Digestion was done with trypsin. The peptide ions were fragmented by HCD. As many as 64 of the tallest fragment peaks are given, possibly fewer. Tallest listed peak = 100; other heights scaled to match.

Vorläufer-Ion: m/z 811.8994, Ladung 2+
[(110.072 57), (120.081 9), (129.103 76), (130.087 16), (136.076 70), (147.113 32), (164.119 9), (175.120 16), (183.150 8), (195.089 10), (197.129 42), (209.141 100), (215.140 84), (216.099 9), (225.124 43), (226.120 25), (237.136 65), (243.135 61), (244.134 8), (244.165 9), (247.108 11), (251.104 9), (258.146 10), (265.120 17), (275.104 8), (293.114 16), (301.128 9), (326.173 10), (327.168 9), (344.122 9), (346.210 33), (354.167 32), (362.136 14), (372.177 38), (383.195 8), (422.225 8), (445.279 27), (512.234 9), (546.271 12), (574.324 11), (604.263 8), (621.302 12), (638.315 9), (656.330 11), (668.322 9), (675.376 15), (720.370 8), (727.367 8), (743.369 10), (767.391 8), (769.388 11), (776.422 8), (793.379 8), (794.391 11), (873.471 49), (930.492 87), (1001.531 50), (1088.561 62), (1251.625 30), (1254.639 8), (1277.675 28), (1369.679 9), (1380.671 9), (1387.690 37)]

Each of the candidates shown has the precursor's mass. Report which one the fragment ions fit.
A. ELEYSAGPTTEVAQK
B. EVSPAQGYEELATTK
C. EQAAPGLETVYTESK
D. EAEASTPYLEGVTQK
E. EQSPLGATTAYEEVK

The peptide is ELEYSAGPTTEVAQK (A).

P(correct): 99%
Fragment matches:
ion	m/z
y1	147.113
y3	346.210
y4	445.279
y5	574.324
y6	675.376
y7	776.422
y8	873.471
y9	930.492
y10	1001.531
y11	1088.561
y12	1251.625
y13	1380.671
b2	243.135
b3	372.177
y1-H2O	129.103
y1-NH3	130.087
y2-NH3	258.146
b2-H2O	225.124
b3-H2O	354.167
b5-H2O	604.263
a2	215.140
SAG internal	216.099
AGP internal	226.120
YS internal	251.104
EY-CO internal	265.120
EY-H2O internal	275.104
EY internal	293.114
AGPT internal	327.168
Y immonium	136.076